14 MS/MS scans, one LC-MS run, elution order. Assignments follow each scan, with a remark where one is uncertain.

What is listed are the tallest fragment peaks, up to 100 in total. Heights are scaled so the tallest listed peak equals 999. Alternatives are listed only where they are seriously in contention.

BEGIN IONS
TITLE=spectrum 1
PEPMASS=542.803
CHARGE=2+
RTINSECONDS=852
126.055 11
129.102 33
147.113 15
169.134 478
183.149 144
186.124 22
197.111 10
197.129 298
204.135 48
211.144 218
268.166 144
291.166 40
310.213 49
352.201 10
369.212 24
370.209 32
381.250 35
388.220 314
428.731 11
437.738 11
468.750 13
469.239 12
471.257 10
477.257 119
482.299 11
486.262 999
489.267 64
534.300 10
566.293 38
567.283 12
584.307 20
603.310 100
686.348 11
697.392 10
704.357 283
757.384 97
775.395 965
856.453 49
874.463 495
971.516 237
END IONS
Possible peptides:
* IPVATNTPSGK, 0.99
PTMs: none
Neutral mass: 1083.591 Da
Peak annotations:
ion	m/z
y1	147.113
y2	204.135
y3	291.166
y4	388.220
y5	489.267
y6	603.310
y7	704.357
y8	775.395
y9	874.463
y9²⁺	437.738
y10	971.516
y10²⁺	486.262
b2	211.144
b3	310.213
b4	381.250
b5	482.299
b7	697.392
y1-H2O	129.102
y2-H2O	186.124
y4-H2O	370.209
y5-H2O	471.257
y7-H2O	686.348
y8-H2O	757.384
y9-H2O	856.453
y9-H2O²⁺	428.731
y10-H2O²⁺	477.257
a2	183.149
int PV-CO	169.134
int PV	197.129
int PVA	268.166
int PVAT	369.212
int PVATNT	584.307

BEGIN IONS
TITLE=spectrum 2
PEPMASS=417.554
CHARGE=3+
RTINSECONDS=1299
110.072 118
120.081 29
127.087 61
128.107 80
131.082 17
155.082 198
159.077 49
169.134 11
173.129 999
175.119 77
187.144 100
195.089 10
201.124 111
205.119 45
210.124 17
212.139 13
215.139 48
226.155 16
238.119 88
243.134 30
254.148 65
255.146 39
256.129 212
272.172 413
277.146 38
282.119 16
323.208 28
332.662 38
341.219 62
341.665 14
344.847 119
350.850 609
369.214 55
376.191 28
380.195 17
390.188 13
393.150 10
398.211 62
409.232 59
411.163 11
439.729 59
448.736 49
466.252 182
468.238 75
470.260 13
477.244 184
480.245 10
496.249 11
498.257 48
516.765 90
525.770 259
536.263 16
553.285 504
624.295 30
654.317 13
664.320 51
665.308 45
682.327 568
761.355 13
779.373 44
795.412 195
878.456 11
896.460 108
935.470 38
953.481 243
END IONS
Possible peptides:
* SIPGTLESGHPR, 0.99
PTMs: none
Neutral mass: 1249.640 Da
Peak annotations:
ion	m/z
y1	175.119
y2	272.172
y3	409.232
y3²⁺	205.119
y4	466.252
y5	553.285
y5²⁺	277.146
y6	682.327
y6²⁺	341.665
y7	795.412
y7²⁺	398.211
y8	896.460
y8²⁺	448.736
y9	953.481
y9²⁺	477.244
y10²⁺	525.770
y10³⁺	350.850
b2	201.124
y2-NH3	255.146
y5-NH3	536.263
y6-H2O	664.320
y6-H2O²⁺	332.662
y8-H2O	878.456
y8-H2O²⁺	439.729
y9-H2O	935.470
y9-H2O²⁺	468.238
y10-H2O²⁺	516.765
a2	173.129
int PG-CO	127.087
int GT-CO	131.082
int PG	155.082
int GT	159.077
int TL-CO	187.144
int GH	195.089
int TL	215.139
int PGT-H2O	238.119
int LE	243.134
int PGT	256.129
int SGH	282.119
int IPGT	369.214
int ESGH	411.163
int PGTLE	498.257
imm H	110.072

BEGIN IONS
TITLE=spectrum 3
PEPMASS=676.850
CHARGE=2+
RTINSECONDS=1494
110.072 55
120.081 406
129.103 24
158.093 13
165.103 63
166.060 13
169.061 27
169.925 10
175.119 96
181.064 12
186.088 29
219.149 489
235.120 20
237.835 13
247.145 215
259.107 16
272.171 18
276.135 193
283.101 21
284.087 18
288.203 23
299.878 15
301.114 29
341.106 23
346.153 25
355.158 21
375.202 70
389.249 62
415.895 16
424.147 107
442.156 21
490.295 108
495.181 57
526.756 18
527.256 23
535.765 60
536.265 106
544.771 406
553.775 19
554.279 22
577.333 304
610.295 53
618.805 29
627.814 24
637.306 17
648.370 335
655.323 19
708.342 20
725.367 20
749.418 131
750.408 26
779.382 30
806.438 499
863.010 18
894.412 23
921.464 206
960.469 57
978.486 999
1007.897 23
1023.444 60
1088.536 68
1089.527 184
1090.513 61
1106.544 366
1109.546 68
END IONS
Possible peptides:
* VFQGDGTASTTLR, 0.90
PTMs: none
Neutral mass: 1351.685 Da
Peak annotations:
ion	m/z
y1	175.119
y2	288.203
y3	389.249
y4	490.295
y5	577.333
y6	648.370
y7	749.418
y8	806.438
y9	921.464
y10	978.486
y11	1106.544
y11²⁺	553.775
b2	247.145
b3	375.202
y1-NH3	158.093
y10-H2O	960.469
y11-H2O	1088.536
y11-NH3	1089.527
y11-H2O²⁺	544.771
a2	219.149
int QG	186.088
int FQ	276.135
int QGD	301.114
imm F	120.081
y11²⁺ 13C	554.279

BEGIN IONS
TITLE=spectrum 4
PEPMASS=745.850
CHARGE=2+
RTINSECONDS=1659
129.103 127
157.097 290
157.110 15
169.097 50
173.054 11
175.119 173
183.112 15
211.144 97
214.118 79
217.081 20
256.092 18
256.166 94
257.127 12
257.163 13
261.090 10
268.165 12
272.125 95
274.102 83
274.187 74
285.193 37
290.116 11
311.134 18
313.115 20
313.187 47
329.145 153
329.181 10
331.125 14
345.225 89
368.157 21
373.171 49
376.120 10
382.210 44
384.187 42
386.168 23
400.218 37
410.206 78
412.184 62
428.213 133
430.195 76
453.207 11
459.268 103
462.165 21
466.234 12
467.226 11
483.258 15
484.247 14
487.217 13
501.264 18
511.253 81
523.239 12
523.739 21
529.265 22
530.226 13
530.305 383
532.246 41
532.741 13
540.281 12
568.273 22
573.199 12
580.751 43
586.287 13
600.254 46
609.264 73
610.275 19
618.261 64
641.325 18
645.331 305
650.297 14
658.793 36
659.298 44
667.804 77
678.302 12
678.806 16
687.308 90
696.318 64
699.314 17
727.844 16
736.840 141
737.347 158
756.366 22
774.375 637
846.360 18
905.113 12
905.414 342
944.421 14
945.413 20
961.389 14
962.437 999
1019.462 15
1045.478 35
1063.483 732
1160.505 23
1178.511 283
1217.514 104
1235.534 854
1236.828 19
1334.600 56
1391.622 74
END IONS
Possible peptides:
* VGVGDTGMEDANAVR, 0.99
PTMs: none
Neutral mass: 1489.685 Da
Peak annotations:
ion	m/z
y1	175.119
y2	274.187
y3	345.225
y4	459.268
y5	530.305
y6	645.331
y7	774.375
y8	905.414
y8²⁺	453.207
y9	962.437
y10	1063.483
y10²⁺	532.246
y11	1178.511
y12	1235.534
y13	1334.600
y13²⁺	667.804
y14	1391.622
y14²⁺	696.318
b2	157.097
b3	256.166
b4	313.187
b5	428.213
b6	529.265
b7	586.287
b9	846.360
b10	961.389
b13	1217.514
y1-H2O	157.110
y2-NH3	257.163
y7-H2O	756.366
y9-H2O	944.421
y9-NH3	945.413
y10-H2O	1045.478
y10-H2O²⁺	523.239
y11-H2O	1160.505
y11-H2O²⁺	580.751
y12-H2O²⁺	609.264
y13-H2O²⁺	658.793
y14-H2O²⁺	687.308
b5-H2O	410.206
b6-H2O	511.253
b7-H2O	568.273
b8-H2O	699.314
a2	129.103
a4	285.193
a5	400.218
a6	501.264
parent-H2O²⁺	736.840
int GD	173.054
int GVG	214.118
int DT	217.081
int GDT-H2O	256.092
int ANA	257.127
int ME	261.090
int VGD	272.125
int GDT	274.102
int TGM	290.116
int GVGD	329.145
int GDTG	331.125
int VGDT	373.171
int MED	376.120
y13-H2O²⁺ 13C	659.298
parent-H2O²⁺ 13C	737.347

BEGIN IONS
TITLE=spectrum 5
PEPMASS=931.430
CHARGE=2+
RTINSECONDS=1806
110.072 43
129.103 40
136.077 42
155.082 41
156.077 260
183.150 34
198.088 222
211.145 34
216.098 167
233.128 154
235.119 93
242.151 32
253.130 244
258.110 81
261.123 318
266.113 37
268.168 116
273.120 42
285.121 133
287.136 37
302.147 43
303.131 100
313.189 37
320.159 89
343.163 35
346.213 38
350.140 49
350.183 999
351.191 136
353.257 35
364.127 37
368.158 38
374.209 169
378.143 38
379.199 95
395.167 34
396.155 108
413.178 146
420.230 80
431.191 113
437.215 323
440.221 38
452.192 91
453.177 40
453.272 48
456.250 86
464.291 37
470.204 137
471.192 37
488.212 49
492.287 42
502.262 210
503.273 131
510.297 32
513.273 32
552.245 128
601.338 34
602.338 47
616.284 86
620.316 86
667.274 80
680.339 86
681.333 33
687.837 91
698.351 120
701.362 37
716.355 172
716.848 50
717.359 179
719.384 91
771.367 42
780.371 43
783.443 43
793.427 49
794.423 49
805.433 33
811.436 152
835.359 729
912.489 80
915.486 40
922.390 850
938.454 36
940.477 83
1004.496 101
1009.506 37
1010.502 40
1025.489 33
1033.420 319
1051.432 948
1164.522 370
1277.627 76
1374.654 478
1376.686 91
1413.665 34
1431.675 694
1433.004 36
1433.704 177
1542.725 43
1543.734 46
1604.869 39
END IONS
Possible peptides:
* GSASQGPLIESPADDSPPH, 0.99
PTMs: none
Neutral mass: 1860.845 Da
Peak annotations:
ion	m/z
y1	156.077
y2	253.130
y3	350.183
y4	437.215
y5	552.245
y6	667.274
y8	835.359
y9	922.390
y10	1051.432
y11	1164.522
y13	1374.654
y13²⁺	687.837
y14	1431.675
y15²⁺	780.371
b3	216.098
b4	303.131
b5	431.191
b6	488.212
b8	698.351
b9	811.436
b10	940.477
y2-H2O	235.119
y10-H2O	1033.420
y14-H2O	1413.665
y15-NH3	1542.725
y15-H2O²⁺	771.367
b3-H2O	198.088
b4-H2O	285.121
b5-H2O	413.178
b6-H2O	470.204
b6-NH3	471.192
b8-H2O	680.339
b9-H2O	793.427
b11-H2O	1009.506
a9	783.443
int GP	155.082
int PL-CO	183.150
int PL	211.145
int GPL	268.168
int SQG	273.120
int ASQ	287.136
int PLIE	453.272
imm H	110.072
b9-H2O 13C	794.423
b11-H2O 13C	1010.502
y15-NH3 13C	1543.734

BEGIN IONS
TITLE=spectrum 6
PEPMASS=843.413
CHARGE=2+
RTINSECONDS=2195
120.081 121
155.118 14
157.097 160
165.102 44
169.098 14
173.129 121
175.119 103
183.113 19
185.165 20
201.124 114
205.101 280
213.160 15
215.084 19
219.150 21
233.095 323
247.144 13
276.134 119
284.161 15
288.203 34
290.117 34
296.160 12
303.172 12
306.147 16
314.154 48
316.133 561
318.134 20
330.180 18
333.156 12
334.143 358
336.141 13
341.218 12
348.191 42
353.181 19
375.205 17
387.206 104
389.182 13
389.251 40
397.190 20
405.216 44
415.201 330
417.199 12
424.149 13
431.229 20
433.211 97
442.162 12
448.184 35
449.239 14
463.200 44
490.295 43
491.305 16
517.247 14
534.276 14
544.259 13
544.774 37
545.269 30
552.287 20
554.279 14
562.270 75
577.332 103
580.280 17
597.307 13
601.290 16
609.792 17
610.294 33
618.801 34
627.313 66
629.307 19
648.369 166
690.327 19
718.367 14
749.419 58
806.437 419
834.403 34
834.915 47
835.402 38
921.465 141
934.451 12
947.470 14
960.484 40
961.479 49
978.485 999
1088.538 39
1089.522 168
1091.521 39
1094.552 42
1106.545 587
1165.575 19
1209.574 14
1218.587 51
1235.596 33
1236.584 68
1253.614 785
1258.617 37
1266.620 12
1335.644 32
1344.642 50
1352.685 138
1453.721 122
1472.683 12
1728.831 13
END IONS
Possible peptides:
* TMTVFQGDGTASTTLR, 0.99
PTMs: none
Neutral mass: 1684.811 Da
Peak annotations:
ion	m/z
y1	175.119
y2	288.203
y3	389.251
y4	490.295
y5	577.332
y6	648.369
y7	749.419
y8	806.437
y9	921.465
y10	978.485
y11	1106.545
y12	1253.614
y12²⁺	627.313
y13	1352.685
y14	1453.721
b2	233.095
b3	334.143
b4	433.211
b5	580.280
y10-H2O	960.484
y11-H2O	1088.538
y11-NH3	1089.522
y11-H2O²⁺	544.774
y12-H2O	1235.596
y12-NH3	1236.584
y12-NH3²⁺	618.801
y13-NH3	1335.644
y14-H2O²⁺	718.367
b2-H2O	215.084
b3-H2O	316.133
b4-H2O	415.201
b5-H2O	562.270
b6-H2O	690.327
a2	205.101
a3	306.147
a4	405.216
a5	552.287
parent-H2O²⁺	834.403
int TV-CO	173.129
int TV-H2O	183.113
int TV	201.124
int VF-CO	219.150
int VF	247.144
int FQ	276.134
int TVF-H2O	330.180
int FQG	333.156
int TVF	348.191
int VFQ	375.205
int FQGD	448.184
imm F	120.081

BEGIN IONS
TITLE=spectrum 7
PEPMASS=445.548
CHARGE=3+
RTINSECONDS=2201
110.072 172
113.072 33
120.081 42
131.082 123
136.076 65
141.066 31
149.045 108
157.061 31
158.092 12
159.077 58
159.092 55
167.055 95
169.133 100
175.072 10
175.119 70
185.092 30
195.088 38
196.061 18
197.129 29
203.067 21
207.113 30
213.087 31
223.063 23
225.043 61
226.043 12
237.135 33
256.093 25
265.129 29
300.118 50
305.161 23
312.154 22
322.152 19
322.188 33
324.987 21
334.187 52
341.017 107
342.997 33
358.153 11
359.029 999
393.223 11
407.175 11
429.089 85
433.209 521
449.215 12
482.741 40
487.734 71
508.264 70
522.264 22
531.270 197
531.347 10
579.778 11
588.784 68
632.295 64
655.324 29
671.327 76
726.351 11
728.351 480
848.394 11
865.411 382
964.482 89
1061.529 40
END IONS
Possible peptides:
* ASDPVHGYWFR, 0.99
PTMs: none
Neutral mass: 1333.622 Da
Peak annotations:
ion	m/z
y1	175.119
y2	322.188
y3	508.264
y4	671.327
y5	728.351
y6	865.411
y6²⁺	433.209
y7	964.482
y7²⁺	482.741
y8	1061.529
y8²⁺	531.270
y9²⁺	588.784
y10²⁺	632.295
b2	159.077
y1-NH3	158.092
y2-NH3	305.161
y6-NH3	848.394
y9-H2O²⁺	579.778
b2-H2O	141.066
b3-H2O	256.093
a2	131.082
int PV-CO	169.133
int SD-CO	175.072
int DP-CO	185.092
int HG	195.088
int PV	197.129
int SD	203.067
int DP	213.087
int VH	237.135
int SDP	300.118
int DPV	312.154
int PVH	334.187
int HGY	358.153
int GYW	407.175
int DPVH	449.215
imm H	110.072
imm F	120.081
imm Y	136.076
imm W	159.092

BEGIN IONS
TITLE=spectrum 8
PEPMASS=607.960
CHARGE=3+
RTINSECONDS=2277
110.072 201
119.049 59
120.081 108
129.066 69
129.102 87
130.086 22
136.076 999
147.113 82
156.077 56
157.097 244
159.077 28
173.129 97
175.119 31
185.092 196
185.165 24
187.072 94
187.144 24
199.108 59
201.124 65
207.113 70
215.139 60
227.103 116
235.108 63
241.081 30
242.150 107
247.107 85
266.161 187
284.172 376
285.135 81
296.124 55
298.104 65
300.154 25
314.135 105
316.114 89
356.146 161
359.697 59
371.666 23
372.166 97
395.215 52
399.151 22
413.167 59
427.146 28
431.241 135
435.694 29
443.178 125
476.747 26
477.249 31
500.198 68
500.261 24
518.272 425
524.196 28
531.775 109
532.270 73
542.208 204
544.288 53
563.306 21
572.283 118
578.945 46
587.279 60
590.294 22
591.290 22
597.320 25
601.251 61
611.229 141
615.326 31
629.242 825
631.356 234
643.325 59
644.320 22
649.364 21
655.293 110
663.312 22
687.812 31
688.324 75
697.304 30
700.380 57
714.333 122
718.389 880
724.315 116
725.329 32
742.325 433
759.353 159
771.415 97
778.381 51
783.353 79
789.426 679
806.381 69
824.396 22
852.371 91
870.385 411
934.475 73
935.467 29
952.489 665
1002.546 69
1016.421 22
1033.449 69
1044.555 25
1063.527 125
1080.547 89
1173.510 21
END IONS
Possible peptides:
* SPEEGEIQYASLSFHK, 0.70
* PSEEGEIQYASLSFHK, 0.30
These differ by one swap of neighbours.
Neutral mass: 1820.858 Da
Peak annotations (first sequence):
ion	m/z
y1	147.113
y2	284.172
y3	431.241
y4	518.272
y5	631.356
y6	718.389
y6²⁺	359.697
y7	789.426
y7²⁺	395.215
y8	952.489
y8²⁺	476.747
y9	1080.547
y10²⁺	597.320
y15³⁺	578.945
b2	185.092
b3	314.135
b4	443.178
b5	500.198
b6	629.242
b7	742.325
b8	870.385
b9	1033.449
y1-H2O	129.102
y1-NH3	130.086
y2-H2O	266.161
y4-H2O	500.261
y6-H2O	700.380
y7-H2O	771.415
y8-H2O	934.475
y8-NH3	935.467
y9-NH3	1063.527
y9-H2O²⁺	531.775
y9-NH3²⁺	532.270
b3-H2O	296.124
b6-H2O	611.229
b7-H2O	724.315
b8-H2O	852.371
b9-NH3	1016.421
b11-H2O	1173.510
a2	157.097
a7	714.333
int AS	159.077
int SL-CO	173.129
int EG	187.072
int PE-CO	199.108
int SL	201.124
int YA-CO	207.113
int PE	227.103
int YA	235.108
int IQ	242.150
int FH	285.135
int EEG-H2O	298.104
int GEI	300.154
int EEG	316.114
int PEE	356.146
int SFH	372.166
int PEEG	413.167
int PEEGE	542.208
int PEEGEI	655.293
imm H	110.072
imm F	120.081
imm Y	136.076
y8²⁺ 13C	477.249

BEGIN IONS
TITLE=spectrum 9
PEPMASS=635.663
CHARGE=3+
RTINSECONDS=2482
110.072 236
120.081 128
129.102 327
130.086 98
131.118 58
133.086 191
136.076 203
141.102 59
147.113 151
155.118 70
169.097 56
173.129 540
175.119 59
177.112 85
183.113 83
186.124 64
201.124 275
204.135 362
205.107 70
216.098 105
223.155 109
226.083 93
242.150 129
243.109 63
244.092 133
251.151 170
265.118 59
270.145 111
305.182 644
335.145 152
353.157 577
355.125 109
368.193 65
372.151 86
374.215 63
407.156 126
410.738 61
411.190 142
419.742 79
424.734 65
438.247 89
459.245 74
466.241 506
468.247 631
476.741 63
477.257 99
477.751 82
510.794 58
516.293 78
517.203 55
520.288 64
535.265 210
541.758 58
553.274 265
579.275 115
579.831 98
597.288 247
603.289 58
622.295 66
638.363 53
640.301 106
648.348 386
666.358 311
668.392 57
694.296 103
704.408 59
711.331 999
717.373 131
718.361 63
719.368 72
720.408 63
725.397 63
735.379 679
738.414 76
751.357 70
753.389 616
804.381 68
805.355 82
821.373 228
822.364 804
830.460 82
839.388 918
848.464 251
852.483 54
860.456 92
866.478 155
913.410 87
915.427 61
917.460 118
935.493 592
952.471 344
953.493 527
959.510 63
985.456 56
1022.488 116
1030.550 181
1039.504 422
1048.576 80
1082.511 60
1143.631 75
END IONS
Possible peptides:
* SQHISLSLSLQNEYTGK, 0.99
PTMs: none
Neutral mass: 1903.967 Da
Peak annotations:
ion	m/z
y1	147.113
y2	204.135
y3	305.182
y4	468.247
y5	597.288
y6	711.331
y7	839.388
y8	952.471
y8²⁺	476.741
y9	1039.504
b2	216.098
b3	353.157
b4	466.241
b5	553.274
b6	666.358
b7	753.389
b8	866.478
b9²⁺	477.257
b13²⁺	719.368
y1-H2O	129.102
y1-NH3	130.086
y2-H2O	186.124
y5-H2O	579.275
y7-H2O	821.373
y7-NH3	822.364
y7-H2O²⁺	411.190
y9-NH3	1022.488
b3-H2O	335.145
b5-H2O	535.265
b6-H2O	648.348
b7-H2O	735.379
b7-H2O²⁺	368.193
b8-H2O	848.464
b8-H2O²⁺	424.734
b9-H2O	935.493
b10-H2O	1048.576
a4	438.247
a6	638.363
a7	725.397
int IS-CO	173.129
int IS-H2O	183.113
int IS	201.124
int HI-CO	223.155
int NE-H2O	226.083
int LQ	242.150
int QN	243.109
int NE	244.092
int HI	251.151
int YT	265.118
int QNE	372.151
int NEY	407.156
imm H	110.072
imm Y	136.076

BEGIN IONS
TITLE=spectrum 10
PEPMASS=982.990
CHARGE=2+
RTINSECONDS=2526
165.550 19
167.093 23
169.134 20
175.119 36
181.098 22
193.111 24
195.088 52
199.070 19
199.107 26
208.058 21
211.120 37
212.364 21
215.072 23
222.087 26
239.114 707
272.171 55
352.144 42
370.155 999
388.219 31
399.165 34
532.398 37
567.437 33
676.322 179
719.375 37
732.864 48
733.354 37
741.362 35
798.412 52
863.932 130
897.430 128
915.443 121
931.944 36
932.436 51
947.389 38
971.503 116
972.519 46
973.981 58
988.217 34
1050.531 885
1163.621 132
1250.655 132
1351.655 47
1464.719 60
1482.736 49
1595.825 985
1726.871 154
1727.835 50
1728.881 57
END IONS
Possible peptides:
* THMPTFSIPGTLESGHPR, 0.90
PTMs: none
Neutral mass: 1963.965 Da
Peak annotations:
ion	m/z
y1	175.119
y2	272.171
y10	1050.531
y11	1163.621
y12	1250.655
y15	1595.825
y15²⁺	798.412
y16	1726.871
y16²⁺	863.932
b2	239.114
b3	370.155
b8	915.443
b3-H2O	352.144
b8-H2O	897.430
b14-H2O²⁺	741.362
a2	211.120
parent-H2O²⁺	973.981
int GH-CO	167.093
int PT-H2O	181.098
int GH	195.088
int PT	199.107

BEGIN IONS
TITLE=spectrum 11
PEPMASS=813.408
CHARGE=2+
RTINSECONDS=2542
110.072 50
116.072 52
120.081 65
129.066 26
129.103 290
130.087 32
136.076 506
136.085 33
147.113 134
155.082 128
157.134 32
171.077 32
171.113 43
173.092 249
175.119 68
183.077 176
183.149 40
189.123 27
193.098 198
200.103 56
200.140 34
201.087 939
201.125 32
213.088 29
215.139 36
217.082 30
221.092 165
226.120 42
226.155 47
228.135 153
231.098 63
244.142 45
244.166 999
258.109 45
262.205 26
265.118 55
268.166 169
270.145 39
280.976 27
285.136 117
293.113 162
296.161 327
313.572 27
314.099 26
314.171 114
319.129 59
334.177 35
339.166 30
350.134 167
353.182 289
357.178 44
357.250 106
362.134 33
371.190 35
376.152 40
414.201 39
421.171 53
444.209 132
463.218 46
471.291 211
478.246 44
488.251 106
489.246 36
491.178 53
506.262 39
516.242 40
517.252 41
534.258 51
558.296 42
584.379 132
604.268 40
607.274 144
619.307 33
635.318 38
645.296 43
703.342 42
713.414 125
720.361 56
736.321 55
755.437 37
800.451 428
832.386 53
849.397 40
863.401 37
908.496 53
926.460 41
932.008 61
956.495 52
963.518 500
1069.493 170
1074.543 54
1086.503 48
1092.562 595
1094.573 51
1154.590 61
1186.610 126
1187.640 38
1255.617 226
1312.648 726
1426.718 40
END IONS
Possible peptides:
* EAIGYEYSEINIPK, 0.99
PTMs: none
Neutral mass: 1624.801 Da
Peak annotations:
ion	m/z
y1	147.113
y2	244.166
y3	357.250
y4	471.291
y5	584.379
y6	713.414
y7	800.451
y8	963.518
y9	1092.562
y10	1255.617
y11	1312.648
b2	201.087
b3	314.171
b4	371.190
b5	534.258
y1-H2O	129.103
y1-NH3	130.087
y2-H2O	226.155
y9-H2O	1074.543
y10-H2O²⁺	619.307
b2-H2O	183.077
b3-H2O	296.161
b4-H2O	353.182
b5-H2O	516.242
b6-H2O	645.296
a2	173.092
a5	506.262
int IG	171.113
int GY-CO	193.098
int IN-CO	200.140
int SE	217.082
int GY	221.092
int IN	228.135
int YE-CO	265.118
int YE	293.113
int IGY	334.177
int EIN-H2O	339.166
int GYE	350.134
int EIN	357.178
int SEIN	444.209
int IGYE	463.218
imm Y	136.076

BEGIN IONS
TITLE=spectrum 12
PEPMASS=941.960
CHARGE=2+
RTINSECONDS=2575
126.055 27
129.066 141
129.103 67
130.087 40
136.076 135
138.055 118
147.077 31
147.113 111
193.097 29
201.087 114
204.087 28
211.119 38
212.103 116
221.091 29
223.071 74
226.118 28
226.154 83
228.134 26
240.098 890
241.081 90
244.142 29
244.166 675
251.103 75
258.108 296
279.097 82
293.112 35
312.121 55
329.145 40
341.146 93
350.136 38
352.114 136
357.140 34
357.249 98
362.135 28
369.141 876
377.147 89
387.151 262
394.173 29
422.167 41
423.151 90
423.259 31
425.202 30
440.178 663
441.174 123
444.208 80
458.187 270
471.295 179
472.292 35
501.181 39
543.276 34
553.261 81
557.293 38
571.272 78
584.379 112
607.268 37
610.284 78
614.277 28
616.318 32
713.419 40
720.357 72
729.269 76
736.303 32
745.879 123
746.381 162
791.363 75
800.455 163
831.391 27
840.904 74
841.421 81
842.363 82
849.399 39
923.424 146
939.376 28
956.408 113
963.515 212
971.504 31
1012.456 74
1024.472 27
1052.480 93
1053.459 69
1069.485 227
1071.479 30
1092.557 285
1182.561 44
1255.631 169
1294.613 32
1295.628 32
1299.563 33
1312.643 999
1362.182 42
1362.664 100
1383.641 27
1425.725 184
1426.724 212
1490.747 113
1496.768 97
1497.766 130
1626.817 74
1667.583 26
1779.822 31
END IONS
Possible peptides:
* EQEAIGYEYSEINIPK, 0.99
PTMs: none
Neutral mass: 1881.905 Da
Peak annotations:
ion	m/z
y1	147.113
y2	244.166
y3	357.249
y4	471.295
y5	584.379
y6	713.419
y7	800.455
y8	963.515
y9	1092.557
y10	1255.631
y11	1312.643
y12	1425.725
y13	1496.768
b2	258.108
b3	387.151
b4	458.187
b5	571.272
b7	791.363
y1-H2O	129.103
y1-NH3	130.087
y2-H2O	226.154
y11-NH3	1295.628
b2-H2O	240.098
b2-NH3	241.081
b3-H2O	369.141
b4-H2O	440.178
b5-H2O	553.261
b6-H2O	610.284
a5	543.276
int GY-CO	193.097
int EA	201.087
int GY	221.091
int IN	228.134
int YS	251.103
int YE	293.112
int QEA	329.145
int GYE	350.136
int SEIN	444.208
imm Y	136.076
y12 13C	1426.724
y13 13C	1497.766

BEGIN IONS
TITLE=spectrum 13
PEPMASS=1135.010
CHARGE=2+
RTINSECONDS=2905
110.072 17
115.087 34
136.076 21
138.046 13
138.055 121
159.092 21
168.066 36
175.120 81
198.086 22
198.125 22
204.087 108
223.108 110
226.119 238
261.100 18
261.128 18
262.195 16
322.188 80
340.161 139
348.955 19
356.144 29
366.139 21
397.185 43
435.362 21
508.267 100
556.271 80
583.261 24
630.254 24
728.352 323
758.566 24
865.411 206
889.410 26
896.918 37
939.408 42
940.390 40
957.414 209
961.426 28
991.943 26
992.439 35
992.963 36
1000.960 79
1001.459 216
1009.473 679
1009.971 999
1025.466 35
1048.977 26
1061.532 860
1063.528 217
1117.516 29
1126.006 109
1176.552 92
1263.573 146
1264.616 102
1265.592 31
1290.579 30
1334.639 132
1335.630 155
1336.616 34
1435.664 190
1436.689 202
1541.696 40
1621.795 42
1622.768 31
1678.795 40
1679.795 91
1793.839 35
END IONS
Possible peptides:
* SYPQ[Deamidated]NGWTASDPVHGYWFR, 0.50
* SYPQN[Deamidated]GWTASDPVHGYWFR, 0.45
The site of the modification is ambiguous.
Neutral mass: 2268.005 Da
Peak annotations (first sequence):
ion	m/z
y1	175.120
y2	322.188
y3	508.267
y5	728.352
y6	865.411
y8	1061.532
y9	1176.552
y10	1263.573
y11	1334.639
y12	1435.664
y14	1678.795
y15²⁺	896.918
y16²⁺	961.426
y17²⁺	1009.971
b14	1541.696
y17-H2O²⁺	1000.960
y17-NH3²⁺	1001.459
b6-H2O	630.254
a2	223.108
parent-H2O²⁺	1126.006
imm H	110.072
imm Y	136.076
imm W	159.092

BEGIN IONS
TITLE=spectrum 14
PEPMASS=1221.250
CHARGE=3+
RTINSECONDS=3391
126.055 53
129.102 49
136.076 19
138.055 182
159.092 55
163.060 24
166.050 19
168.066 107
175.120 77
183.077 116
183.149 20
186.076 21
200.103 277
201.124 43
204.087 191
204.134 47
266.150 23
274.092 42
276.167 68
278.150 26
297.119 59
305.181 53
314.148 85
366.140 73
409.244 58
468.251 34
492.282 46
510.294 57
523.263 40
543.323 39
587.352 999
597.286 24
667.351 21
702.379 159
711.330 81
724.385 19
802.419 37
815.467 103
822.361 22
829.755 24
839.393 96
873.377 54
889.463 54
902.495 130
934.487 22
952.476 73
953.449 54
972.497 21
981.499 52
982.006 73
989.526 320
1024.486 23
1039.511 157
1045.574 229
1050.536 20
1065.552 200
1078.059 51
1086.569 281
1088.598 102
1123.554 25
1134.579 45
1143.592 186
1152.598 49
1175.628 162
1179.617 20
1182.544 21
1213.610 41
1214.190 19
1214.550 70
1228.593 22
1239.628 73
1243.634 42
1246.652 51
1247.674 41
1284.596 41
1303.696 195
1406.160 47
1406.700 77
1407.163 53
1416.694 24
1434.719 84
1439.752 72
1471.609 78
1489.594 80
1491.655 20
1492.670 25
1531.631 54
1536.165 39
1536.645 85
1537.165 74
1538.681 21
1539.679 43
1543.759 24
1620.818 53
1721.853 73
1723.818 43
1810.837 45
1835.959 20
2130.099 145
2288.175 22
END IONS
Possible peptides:
* [Acetyl]-LTC[Carbamidomethyl]SVPWAC[Carbamidomethyl]EQGTPPTITWMGASVSSLDPTITR, 0.99
PTMs: acetylation on the N-terminus, carbamidomethylation on C3 and carbamidomethylation on C9
Neutral mass: 3660.728 Da
Peak annotations:
ion	m/z
y1	175.120
y2	276.167
y5	587.352
y6	702.379
y7	815.467
y8	902.495
y9	989.526
y10	1088.598
y11	1175.628
y12	1246.652
y13	1303.696
y14	1434.719
y15	1620.818
y16	1721.853
y20	2130.099
y20²⁺	1065.552
y22	2288.175
y9-NH3	972.497
int PPTI	409.244
int PPTIT	510.294
imm W	159.092

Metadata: Source organism: Homo sapiens. Ions fragmented via HCD.